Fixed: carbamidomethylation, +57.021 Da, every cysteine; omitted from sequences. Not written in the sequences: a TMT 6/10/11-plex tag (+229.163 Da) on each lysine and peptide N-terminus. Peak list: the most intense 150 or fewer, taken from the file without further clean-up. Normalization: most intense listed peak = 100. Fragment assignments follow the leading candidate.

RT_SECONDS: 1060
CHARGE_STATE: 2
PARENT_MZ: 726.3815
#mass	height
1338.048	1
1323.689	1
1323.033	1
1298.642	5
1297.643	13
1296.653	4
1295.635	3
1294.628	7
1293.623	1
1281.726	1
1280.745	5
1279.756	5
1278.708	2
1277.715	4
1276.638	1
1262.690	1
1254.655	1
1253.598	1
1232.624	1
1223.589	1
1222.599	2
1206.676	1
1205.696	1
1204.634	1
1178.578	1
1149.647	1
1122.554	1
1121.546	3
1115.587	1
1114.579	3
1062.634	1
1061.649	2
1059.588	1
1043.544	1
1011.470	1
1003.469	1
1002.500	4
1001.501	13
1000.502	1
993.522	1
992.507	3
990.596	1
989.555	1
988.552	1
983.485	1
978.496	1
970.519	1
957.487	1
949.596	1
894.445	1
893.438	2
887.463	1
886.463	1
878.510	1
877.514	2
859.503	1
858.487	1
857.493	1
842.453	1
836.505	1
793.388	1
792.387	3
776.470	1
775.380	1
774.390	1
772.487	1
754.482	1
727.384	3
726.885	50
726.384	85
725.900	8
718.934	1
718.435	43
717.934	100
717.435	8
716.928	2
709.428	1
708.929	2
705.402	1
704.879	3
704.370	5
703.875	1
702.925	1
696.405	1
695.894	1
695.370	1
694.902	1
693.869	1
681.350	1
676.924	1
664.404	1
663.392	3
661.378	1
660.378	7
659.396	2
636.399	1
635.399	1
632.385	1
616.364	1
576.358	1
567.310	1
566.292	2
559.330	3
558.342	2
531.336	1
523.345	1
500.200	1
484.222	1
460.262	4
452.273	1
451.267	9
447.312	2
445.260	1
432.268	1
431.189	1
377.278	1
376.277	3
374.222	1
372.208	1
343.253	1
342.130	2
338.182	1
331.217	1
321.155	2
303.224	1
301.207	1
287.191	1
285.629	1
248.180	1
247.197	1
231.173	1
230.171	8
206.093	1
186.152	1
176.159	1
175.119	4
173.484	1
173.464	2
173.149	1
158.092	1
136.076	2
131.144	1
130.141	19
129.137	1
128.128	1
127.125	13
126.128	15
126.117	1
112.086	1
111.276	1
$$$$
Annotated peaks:
175.12: y(1)
338.18: y(2)
451.27: y(3)
566.29: y(4)
792.39: y(6)
893.44: y(7)
992.51: y(8)
1121.55: y(9)
331.22: b(1)
460.26: b(2)
559.33: b(3)
660.38: b(4)
886.46: b(6)
1001.50: b(7)
1114.58: b(8)
158.09: y(1)-NH3
321.16: y(2)-NH3
983.49: b(7)-H2O
303.22: a(1)
432.27: a(2)
531.34: a(3)
632.39: a(4)
726.38: prec^2
342.13: int(PED)
112.09: immonium R-NH3
136.08: immonium Y
230.17: tag ion
126.12: reporter ion
126.13: reporter ion
127.13: reporter ion
128.13: reporter ion
129.14: reporter ion
130.14: reporter ion
131.14: reporter ion
231.17: tag ion iso1
452.27: y(3) iso1
661.38: b(4) iso1
726.89: prec^2 iso1
727.38: prec^2 iso2
793.39: y(6) iso1
887.46: b(6) iso1
894.45: y(7) iso1
1002.50: b(7) iso1
1115.59: b(8) iso1
1122.55: y(9) iso1
Best candidate: TEVTPEDIYR, 99%
Modifications: only the fixed ones
Formula: C61[13C]4H103N14[15N]O22
Monoisotopic mass: 1450.7507 Da
Precursor mass error: -1.5 ppm
Matched intensity: 48%
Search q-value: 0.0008
Neutral mass: 1450.748 Da
Residues whose order the peaks leave open: P5-E6

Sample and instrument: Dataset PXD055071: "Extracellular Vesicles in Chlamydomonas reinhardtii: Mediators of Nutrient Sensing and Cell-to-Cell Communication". organism=Chlamydomonas reinhardtii. Sample conditions: material: extracellular vesicles from culture medium. Digestion enzyme: trypsin. Fragment spectra were generated by HCD and measured on Orbitrap Fusion.